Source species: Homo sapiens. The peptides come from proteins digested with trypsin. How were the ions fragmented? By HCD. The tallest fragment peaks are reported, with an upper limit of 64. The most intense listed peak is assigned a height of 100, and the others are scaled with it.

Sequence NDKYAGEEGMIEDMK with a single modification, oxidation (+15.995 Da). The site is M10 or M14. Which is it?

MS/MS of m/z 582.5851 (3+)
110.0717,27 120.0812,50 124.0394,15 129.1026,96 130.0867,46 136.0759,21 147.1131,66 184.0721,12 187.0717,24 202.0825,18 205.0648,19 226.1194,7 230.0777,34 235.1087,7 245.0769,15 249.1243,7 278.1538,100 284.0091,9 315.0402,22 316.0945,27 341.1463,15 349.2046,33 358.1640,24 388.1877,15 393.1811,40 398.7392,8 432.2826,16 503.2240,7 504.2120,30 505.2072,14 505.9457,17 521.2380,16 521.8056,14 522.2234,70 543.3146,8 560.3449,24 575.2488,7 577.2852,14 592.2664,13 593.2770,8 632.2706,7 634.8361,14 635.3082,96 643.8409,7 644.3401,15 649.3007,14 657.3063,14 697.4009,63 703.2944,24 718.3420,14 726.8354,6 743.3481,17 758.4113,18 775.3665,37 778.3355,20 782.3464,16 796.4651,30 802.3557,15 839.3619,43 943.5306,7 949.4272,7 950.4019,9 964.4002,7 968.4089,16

Checked against y2 at 278.1538, y4 at 522.2234 and y5 at 635.3082: M10 fits, no fit for M14. Localized to M10: NDKYAGEEGM(ox)IEDMK.

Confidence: high
Interpreted peaks: 147.1131 y1 +K, 278.1538 y2 +M, 393.1811 y3 +D, 522.2234 y4 +E, 635.3082 y5 +I, 782.3464 y6 +M(ox), 839.3619 y7 +G, 968.4089 y8 +E, 230.0777 b2 +ND, 521.2380 b4 +KY, 592.2664 b5 +A, 649.3007 b6 +G, 778.3355 b7 +E, 964.4002 b9 +EG, 129.1026 y1-H2O, 130.0867 y1-NH3, 718.3420 y6-CH4SO, 775.3665 y7-CH4SO, 950.4019 y8-H2O, 341.1463 b3-NH3, 503.2240 b4-H2O, 504.2120 b4-NH3, 575.2488 b5-NH3, 632.2706 b6-NH3, 202.0825 a2, 187.0717 int(GE), 205.0648 int(GM(ox)), 235.1087 int(YA), 245.0769 int(ED), 358.1640 int(IED), 136.0759 Imm-Y